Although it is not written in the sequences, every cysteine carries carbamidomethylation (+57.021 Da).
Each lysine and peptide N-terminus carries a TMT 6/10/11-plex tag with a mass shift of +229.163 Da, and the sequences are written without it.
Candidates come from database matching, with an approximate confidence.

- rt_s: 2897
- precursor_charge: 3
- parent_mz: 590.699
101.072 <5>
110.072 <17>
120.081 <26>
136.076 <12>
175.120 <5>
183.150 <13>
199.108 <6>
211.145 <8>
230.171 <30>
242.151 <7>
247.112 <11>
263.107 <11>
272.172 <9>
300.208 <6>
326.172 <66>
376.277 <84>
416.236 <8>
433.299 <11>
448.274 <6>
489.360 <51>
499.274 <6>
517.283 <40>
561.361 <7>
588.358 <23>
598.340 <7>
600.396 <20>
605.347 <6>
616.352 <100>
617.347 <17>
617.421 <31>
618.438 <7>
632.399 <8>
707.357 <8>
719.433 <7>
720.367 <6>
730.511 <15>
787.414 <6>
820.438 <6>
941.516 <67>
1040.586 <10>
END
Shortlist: {"GETVPLDVLQIK": "99%"}
Modifications: only the fixed ones; Elemental formula: C75[13C]8H142N16[15N]2O23; Explained intensity: 75%; Backbone bonds with an ion: 8 of 11; Observed mass: 1769.075 Da; Stretches of unproven order: G1-E2, P5-D7
Fragment ions: 616.352 b4, 376.277 y1, 941.516 b7, 326.172 int(PLD), 489.360 y2, 517.283 b3, 617.421 y3, 230.171 intact tag, 588.358 a4, 600.396 y3-17, 730.511 y4, 183.150 int(PL-28), 1040.586 b8, 416.236 b2, 211.145 int(PL), 242.151 int(LQ), 598.340 b4-18, 499.274 b3-18, 101.072 immonium Q

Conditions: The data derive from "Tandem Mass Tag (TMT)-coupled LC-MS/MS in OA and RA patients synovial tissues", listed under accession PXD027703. The sample material stems from Homo sapiens. Experimental condition: run type: fraction series; material: synovial tissue; mixed groups: rheumatoid arthritis pools and osteoarthritis pools; extract: high pH reversed-phase peptide fraction. Digestion was done with trypsin. Note that the data were acquired on Q Exactive with HCD fragmentation.